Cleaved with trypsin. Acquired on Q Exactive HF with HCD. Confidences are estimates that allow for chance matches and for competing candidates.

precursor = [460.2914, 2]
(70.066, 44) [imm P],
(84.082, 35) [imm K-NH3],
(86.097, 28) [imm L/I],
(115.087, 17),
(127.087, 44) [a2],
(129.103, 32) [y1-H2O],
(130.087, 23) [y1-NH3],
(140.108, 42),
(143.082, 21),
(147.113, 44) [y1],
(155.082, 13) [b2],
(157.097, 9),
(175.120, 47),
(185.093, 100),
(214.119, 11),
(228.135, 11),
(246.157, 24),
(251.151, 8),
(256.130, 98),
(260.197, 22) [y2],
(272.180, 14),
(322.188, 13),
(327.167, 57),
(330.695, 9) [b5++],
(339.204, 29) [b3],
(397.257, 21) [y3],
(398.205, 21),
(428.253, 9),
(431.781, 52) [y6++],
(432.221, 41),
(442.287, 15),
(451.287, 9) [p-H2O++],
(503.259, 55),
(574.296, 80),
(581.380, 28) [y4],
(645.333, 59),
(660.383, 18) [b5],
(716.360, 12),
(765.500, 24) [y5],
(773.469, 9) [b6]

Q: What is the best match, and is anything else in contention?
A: GPK(+56.03)K(+56.03)HLK (confidence 90%)

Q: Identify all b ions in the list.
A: b2, b3, b5 and b6.